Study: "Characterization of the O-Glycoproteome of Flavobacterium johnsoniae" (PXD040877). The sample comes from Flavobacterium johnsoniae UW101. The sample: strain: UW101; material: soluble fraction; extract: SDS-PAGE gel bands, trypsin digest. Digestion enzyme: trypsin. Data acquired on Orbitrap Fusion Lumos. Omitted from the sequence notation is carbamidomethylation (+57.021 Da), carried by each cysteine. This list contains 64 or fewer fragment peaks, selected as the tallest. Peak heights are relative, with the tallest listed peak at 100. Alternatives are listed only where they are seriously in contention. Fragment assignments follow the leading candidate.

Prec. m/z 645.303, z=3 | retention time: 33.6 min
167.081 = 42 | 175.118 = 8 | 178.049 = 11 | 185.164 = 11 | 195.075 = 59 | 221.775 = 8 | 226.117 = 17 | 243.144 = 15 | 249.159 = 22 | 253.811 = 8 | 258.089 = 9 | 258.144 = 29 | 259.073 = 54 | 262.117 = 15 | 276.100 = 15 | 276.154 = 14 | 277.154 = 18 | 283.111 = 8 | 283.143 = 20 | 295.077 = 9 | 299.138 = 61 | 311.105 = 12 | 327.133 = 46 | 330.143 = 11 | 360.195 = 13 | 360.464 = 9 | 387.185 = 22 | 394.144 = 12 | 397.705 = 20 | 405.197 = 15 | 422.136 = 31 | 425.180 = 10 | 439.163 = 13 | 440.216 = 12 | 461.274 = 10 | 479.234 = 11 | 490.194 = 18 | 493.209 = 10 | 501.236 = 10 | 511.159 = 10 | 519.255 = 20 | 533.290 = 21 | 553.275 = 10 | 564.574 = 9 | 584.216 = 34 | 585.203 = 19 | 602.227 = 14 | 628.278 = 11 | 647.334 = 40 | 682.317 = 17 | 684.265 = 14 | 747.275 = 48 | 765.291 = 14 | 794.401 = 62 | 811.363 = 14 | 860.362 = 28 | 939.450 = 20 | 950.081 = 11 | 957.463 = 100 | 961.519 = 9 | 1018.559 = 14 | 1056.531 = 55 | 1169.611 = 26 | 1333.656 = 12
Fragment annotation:
internal-NK: 243.144
internal-YL-CO: 249.159
b2-H2O: 258.089
y2-H2O: 258.144
b2-NH3: 259.073
internal-FN: 262.117
b2: 276.100
y2: 276.154
internal-YL: 277.154
internal-M[+15.9949]Y-CO: 283.111
internal-YY-CO: 299.138
internal-M[+15.9949]Y: 311.105
internal-YY: 327.133
y3-H2O: 387.185
y6++: 397.705
y3: 405.197
b3-NH3: 422.136
internal-YFN: 425.180
b3: 439.163
internal-YYL: 440.216
y7++: 479.234
internal-YYY: 490.194
internal-FNKE: 519.255
y4: 533.290
internal-YFNK: 553.275
b4-H2O: 584.216
b4-NH3: 585.203
b4: 602.227
y5: 647.334
b5-H2O: 747.275
b5: 765.291
y6: 794.401
b6-H2O: 860.362
y7-H2O: 939.450
y7: 957.463
y8: 1056.531
y9: 1169.611
Leading candidate: QM[+15.9949]YYYLVYFNKEEK (very strong, 99%)
Backbone bonds with an ion: 11 of 13
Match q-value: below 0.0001
Residues whose order the peaks leave open: Q1-M2, E13-K14